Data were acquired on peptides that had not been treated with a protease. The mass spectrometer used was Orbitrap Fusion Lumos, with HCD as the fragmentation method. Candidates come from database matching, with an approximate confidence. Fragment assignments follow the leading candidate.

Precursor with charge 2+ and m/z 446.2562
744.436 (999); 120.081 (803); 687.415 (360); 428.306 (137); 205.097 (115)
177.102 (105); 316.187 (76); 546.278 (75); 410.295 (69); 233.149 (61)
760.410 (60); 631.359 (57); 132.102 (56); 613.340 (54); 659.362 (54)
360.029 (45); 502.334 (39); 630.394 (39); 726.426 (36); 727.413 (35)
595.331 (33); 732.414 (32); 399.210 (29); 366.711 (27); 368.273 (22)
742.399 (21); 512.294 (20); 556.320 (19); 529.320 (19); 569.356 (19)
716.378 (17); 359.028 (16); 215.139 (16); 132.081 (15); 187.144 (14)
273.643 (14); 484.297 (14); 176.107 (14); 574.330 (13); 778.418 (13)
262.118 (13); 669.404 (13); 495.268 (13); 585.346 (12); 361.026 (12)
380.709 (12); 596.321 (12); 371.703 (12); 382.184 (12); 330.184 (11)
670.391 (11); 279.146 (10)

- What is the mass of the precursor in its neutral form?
  The neutral mass is 890.498 Da, from (m/z − 1.00728) × 2.

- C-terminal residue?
  It is leucine or isoleucine (L/I).

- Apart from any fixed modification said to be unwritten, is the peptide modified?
  The answer is no.

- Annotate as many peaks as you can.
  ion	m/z
imm F	120.081
y1	132.102
a2	177.102
b2	205.097
y2-H2O	215.139
y2	233.149
b3	262.118
b5^2	273.643
b6^2	330.184
b7-H2O^2	371.703
b7^2	380.709
internal GGQR	399.210
y4	502.334
b5	546.278
y5	630.394
b6	659.362
y6-H2O	669.404
y6-NH3	670.391
y6	687.415
y7-H2O	726.426
y7-NH3	727.413
a7	732.414
b7-H2O	742.399
y7	744.436
b7	760.410

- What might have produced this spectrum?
  FGGQRLTL
Confidence: very high, 99%
Close rivals: none

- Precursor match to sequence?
  A theoretical m/z of 446.2560 puts the error at +0.5 ppm.

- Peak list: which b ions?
  b2, b3, b5, b6 and b7.